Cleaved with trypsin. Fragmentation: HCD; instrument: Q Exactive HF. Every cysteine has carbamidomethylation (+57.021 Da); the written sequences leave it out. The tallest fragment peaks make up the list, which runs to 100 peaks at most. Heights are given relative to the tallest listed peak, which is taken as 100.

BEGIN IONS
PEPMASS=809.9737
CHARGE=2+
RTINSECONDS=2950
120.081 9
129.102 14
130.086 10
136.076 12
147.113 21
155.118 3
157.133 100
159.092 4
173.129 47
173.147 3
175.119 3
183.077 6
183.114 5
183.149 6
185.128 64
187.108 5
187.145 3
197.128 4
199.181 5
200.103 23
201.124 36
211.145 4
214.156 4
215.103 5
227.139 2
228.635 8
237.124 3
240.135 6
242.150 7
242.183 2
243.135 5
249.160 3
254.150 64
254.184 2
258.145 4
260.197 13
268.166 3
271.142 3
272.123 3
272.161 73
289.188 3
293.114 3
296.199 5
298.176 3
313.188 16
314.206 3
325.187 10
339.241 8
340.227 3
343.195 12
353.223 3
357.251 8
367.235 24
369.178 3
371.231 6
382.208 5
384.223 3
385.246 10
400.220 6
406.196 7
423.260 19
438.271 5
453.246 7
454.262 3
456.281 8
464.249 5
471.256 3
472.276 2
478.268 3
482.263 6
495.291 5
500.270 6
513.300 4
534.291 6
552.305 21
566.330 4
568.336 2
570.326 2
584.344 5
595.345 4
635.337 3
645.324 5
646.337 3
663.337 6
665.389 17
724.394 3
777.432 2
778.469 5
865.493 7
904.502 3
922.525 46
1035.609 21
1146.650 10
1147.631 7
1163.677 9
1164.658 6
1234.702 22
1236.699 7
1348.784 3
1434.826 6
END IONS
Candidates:
1) AISIAQLGSIIEYLK (99%)
Precursor error: -0.8 ppm
Bonds covered: 13 of 14
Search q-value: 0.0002
Observed mass: 1617.933 Da
Peak annotations: y1 (147.113), y2 (260.197), y3 (423.260), y4 (552.305), y5 (665.389), y6 (778.469), y7 (865.493), y8 (922.525), y9 (1035.609), y10 (1163.677), y11 (1234.702), y13 (1434.826), b2 (185.128), b3 (272.161), b4 (385.246), b5 (456.281), b6 (584.344), y1-H2O (129.102), y1-NH3 (130.086), y4-H2O (534.291), y8-H2O (904.502), y8-NH3(2+) (453.246), y10-NH3 (1146.650), b3-H2O (254.150), b4-H2O (367.235), b5-H2O (438.271), b6-H2O (566.330), a2 (157.133), a4 (357.251), internal-IS-CO (173.129), internal-IS-H2O (183.114), internal-AQ (200.103), internal-IS (201.124), internal-QL-CO (214.156), internal-LGS-H2O (240.135), internal-QL (242.150), internal-IE (243.135), internal-LGS (258.145), internal-EY (293.114), internal-ISI-H2O (296.199), internal-IAQ (313.188), internal-ISI (314.206), internal-LGSI (371.231), internal-SIAQ (400.220), internal-IEY (406.196), imm. Y (136.076)